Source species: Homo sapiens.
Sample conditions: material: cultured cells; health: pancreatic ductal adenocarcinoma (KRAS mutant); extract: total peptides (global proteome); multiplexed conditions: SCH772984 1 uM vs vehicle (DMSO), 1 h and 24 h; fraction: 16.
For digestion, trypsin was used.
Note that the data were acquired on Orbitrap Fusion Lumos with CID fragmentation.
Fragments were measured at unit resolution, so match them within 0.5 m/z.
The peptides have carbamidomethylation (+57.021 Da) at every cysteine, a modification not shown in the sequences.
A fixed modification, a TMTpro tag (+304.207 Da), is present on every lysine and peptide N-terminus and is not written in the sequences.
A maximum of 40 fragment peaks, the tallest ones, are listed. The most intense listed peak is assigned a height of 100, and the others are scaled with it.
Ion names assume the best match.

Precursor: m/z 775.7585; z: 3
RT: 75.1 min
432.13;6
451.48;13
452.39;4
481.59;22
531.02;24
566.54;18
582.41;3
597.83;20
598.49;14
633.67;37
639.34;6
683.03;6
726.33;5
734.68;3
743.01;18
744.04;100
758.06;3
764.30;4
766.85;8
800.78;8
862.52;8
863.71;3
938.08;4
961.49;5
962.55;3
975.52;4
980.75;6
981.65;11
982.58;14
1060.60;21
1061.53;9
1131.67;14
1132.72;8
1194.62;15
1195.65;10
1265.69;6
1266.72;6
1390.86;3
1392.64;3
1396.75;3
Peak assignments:
- y9++, 633.67
- b7++, 531.02
- b6++, 481.59
- b7, 1060.60
- y8++, 597.83
- b8++, 566.54
- y8, 1194.62
- b8, 1131.67
- y1, 451.48
- y8 iso1, 1195.65
- b7 iso1, 1061.53
- b8 iso1, 1132.72
- b5, 862.52
- y3, 639.34
- y10++, 683.03
- y9, 1265.69
- y4, 726.33
- b6, 961.49
- y1 iso1, 452.39
- b15++, 938.08
- y2, 582.41
- b5 iso1, 863.71
- b6 iso1, 962.55
Best hit: LSEEVVVAPNQESGMK [99%]
Modifications: only the fixed ones
Cleavages seen: 8 of 15
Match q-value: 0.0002
Species: Homo sapiens
Precursor neutral mass: 2324.254 Da
Stretches of unproven order: L1-V5, P9-E12